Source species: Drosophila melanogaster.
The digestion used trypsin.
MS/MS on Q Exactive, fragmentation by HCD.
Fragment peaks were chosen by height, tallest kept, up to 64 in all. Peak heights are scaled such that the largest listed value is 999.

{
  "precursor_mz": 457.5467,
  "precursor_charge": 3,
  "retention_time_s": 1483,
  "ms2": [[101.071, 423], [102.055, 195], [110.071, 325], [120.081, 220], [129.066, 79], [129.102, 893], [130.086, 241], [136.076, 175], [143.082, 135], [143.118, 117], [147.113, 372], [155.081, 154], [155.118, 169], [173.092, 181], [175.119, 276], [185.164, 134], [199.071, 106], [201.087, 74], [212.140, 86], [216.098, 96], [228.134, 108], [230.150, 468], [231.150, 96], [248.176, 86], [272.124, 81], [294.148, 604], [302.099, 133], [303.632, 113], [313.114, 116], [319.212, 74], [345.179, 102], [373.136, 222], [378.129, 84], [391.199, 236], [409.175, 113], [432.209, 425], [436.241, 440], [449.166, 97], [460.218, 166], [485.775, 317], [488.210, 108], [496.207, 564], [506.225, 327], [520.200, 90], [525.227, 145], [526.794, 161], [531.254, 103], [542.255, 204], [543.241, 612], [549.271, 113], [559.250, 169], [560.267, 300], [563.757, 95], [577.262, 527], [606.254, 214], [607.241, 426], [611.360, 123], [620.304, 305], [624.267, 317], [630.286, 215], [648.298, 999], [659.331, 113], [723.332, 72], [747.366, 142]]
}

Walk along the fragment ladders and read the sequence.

Precursor neutral mass is 1369.618 Da (m/z 457.5467, charge state 3+).

Stepping through the y ions from the C-terminus, beginning from water plus a proton (19.018):
y1 147.113: +128.095 = K
y2 294.148: +147.035 = M(+15.99)
y3 409.175: +115.027 = D
y4 496.207: +87.032 = S
y5 624.267: +128.060 = Q
y6 723.332: +99.065 = V
Delta (MH+ - last y): 647.29 = an open gap

With a proton (1.007) as the starting point, the b ladder from the N-terminus reads:
b ion 391.199: +390.192 = an open gap
b ion 506.225: +115.026 = D
b ion 577.262: +71.037 = A
b ion 648.298: +71.036 = A
b ion 747.366: +99.068 = V

These steps get as far as [390.192 Da]DAAVQSDM[Oxidation]K, leaving the gaps open.

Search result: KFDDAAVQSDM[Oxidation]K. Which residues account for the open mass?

KFD weighs 390.190, for the gap of 390.192.
Total: 1369.618 Da calculated, 1369.618 Da from the precursor.

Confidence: confident
Marked peaks: b6 at 648.298; y1-H2O at 129.102; y2 at 294.148; y4 at 496.207; b5 at 577.262; y2-CH4SO at 230.150; y5-NH3 at 607.241; y4-CH4SO at 432.209; Imm-Q at 101.071; y1 at 147.113; b4 at 506.225; y5 at 624.267; a6 at 620.304; y5-CH4SO at 560.267; y1-NH3 at 130.086; b3 at 391.199; DDAA internal at 373.136; Imm-F at 120.081; b6-H2O at 630.286; y5-H2O at 606.254; b5-H2O at 559.250; b7 at 747.366; AA internal at 143.082; DDA internal at 302.099; y6-CH4SO at 659.331; y5-H2O 2+ at 303.632; y3 at 409.175; VQ internal at 228.134; b4-H2O at 488.210; y3-CH4SO at 345.179; FDDA internal at 449.166; QS internal at 216.098; a2 at 248.176; FDD internal at 378.129; y6 at 723.332